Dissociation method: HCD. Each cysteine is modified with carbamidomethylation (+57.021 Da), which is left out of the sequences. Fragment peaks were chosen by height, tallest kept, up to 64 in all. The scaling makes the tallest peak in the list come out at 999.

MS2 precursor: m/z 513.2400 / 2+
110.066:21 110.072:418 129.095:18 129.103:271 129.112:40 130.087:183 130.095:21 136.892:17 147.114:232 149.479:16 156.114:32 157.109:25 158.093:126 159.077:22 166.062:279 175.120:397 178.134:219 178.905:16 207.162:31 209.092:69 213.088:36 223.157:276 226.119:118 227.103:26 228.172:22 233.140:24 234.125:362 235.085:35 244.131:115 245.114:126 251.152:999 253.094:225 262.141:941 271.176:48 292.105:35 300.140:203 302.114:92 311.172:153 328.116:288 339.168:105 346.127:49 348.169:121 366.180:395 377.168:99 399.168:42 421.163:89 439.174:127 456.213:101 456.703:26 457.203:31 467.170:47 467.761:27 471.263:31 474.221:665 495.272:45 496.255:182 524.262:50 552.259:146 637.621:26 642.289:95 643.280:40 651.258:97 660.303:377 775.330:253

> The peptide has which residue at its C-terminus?
Residue: lysine (K).

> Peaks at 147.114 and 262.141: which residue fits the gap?
The gap is 115.027, which matches aspartate (D), residue mass 115.027.

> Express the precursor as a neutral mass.
M = (m/z − 1.00728) × 2 = 1024.465 Da.

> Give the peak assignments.
147.114 -> y1 | 262.141 -> y2 | 377.168 -> y3 | 474.221 -> y4 | 660.303 -> y5 | 775.330 -> y6 | 456.703 -> y7²⁺ | 251.152 -> b2 | 366.180 -> b3 | 552.259 -> b4 | 129.103 -> y1-H2O | 130.087 -> y1-NH3 | 244.131 -> y2-H2O | 245.114 -> y2-NH3 | 456.213 -> y4-H2O | 642.289 -> y5-H2O | 643.280 -> y5-NH3 | 233.140 -> b2-H2O | 348.169 -> b3-H2O | 223.157 -> a2 | 524.262 -> a4 | 213.088 -> internal PD | 253.094 -> internal HD | 302.114 -> internal DW | 328.116 -> internal PDD | 399.168 -> internal DWP | 439.174 -> internal HDW | 110.072 -> H immonium

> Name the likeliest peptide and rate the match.
1. LHDWPDDK (high)

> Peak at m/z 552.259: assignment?
m/z 552.259 is labelled b4, which refers to the first 4 residues (LHDW), charge 1+.

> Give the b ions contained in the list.
b2, b3 and b4.

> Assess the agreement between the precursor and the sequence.
The m/z calculates to 513.2380, so the error is +3.9 ppm.

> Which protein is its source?
Probable bifunctional dTTP/UTP pyrophosphatase/methyltransferase protein (ASMTL, O95671), residues 527 to 534.